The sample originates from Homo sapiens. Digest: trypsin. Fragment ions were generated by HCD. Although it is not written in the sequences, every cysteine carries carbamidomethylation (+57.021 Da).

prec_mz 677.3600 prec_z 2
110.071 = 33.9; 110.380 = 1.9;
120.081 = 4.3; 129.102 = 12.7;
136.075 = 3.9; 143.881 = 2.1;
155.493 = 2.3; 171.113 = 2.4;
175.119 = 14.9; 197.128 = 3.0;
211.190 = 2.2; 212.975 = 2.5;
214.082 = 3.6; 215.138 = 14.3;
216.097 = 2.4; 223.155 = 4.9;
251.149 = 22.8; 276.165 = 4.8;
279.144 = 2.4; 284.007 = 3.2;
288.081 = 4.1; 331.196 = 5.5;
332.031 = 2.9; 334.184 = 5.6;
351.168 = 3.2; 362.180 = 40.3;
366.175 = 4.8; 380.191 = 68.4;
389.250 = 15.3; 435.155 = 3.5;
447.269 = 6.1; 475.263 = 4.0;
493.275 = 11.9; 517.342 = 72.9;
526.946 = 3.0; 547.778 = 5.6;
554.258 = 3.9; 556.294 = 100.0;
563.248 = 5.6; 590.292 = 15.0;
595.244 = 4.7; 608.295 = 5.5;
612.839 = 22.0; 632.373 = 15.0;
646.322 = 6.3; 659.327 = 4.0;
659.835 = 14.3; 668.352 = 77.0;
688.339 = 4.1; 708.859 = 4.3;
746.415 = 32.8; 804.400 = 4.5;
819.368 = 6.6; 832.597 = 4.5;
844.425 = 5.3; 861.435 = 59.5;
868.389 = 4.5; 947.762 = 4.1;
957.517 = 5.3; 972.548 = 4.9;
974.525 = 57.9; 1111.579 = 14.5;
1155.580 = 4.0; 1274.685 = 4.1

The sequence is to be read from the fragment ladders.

The precursor m/z of 677.3600 at charge 2+ translates to a neutral mass of 1352.705 Da.

The y ladder begins at 19.018 (water plus a proton) and is read from the C-terminus:
y1 175.119: +156.101 = R
y2 276.165: +101.046 = T
y3 389.250: +113.085 = L/I
y4 517.342: +128.092 = K
y5 632.373: +115.031 = maybe D
y6 746.415: +114.042 = N
y7 861.435: +115.020 = D
y8 974.525: +113.090 = L/I
y9 1111.579: +137.054 = H
What is left from the last y ion to MH+: 242.13 = a gap that fits E + L/I, or K + N (order open)

b-ion ladder, read starting at the N-terminus, from a single proton (1.007):
b? 380.191: +379.184 = an unresolved gap
b? 493.275: +113.084 = L/I
b? 608.295: +115.020 = D

The steps fix <242.13>HLDN<115.031>KLTR, where a mass stands for residues that they leave open. L stands for leucine or isoleucine, which have the same mass.

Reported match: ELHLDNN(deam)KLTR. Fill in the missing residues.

242.13 = EL (calculated 242.127)
115.031 = N(deam) (calculated 115.027)
The peptide's calculated mass is 1352.705 Da.

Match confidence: near certain
Assignments: {"y9²⁺": 556.294, "p-H2O²⁺": 668.352, "y4": 517.342, "b3": 380.191, "y7": 861.435, "y8": 974.525, "b3-H2O": 362.180, "H immonium": 110.071, "y6": 746.415, "internal LH": 251.149, "y10²⁺": 612.839, "y3": 389.250, "y5": 632.373, "y1": 175.119, "y9": 1111.579, "a2": 215.138, "b4": 493.275, "b7-H2O": 819.368, "y9-NH3²⁺": 547.778, "b5": 608.295, "y7-NH3": 844.425, "internal LH-CO": 223.155, "internal HLD": 366.175, "y2": 276.165, "b4-H2O": 475.263}